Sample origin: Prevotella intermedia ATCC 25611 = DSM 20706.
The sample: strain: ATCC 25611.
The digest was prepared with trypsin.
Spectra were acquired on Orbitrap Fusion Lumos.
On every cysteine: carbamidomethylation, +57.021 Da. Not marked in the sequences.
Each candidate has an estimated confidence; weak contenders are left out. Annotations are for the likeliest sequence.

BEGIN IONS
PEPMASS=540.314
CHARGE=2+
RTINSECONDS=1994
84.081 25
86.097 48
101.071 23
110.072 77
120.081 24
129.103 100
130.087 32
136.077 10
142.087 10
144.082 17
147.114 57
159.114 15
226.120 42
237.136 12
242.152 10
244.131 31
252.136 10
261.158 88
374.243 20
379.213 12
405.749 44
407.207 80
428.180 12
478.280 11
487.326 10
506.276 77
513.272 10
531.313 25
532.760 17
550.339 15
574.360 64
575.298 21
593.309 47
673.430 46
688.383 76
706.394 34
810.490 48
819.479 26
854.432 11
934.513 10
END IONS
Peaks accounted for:
  84.08 K-NH3 immonium
  86.10 L/I immonium
  101.07 Q immonium
  110.07 H immonium
  129.10 y1-H2O
  130.09 y1-NH3
  142.09 b1
  147.11 y1
  237.14 int(HV)
  242.15 a2
  244.13 y2-NH3
  252.14 b2-H2O
  261.16 y2
  374.24 y3
  379.21 a3
  405.75 y7^2
  407.21 b3
  478.28 a4
  487.33 y4
  506.28 b4
  531.31 p-H2O^2
  574.36 y5
  575.30 b5-H2O
  593.31 b5
  673.43 y6
  688.38 b6-H2O
  706.39 b6
  810.49 y7
  819.48 b7
Peptide: (+27.99)-IQHVSLINK [probable]
Monoisotopic mass: 1078.6135 Da; Share of listed intensity explained: 86%; Bond coverage: 8 of 8; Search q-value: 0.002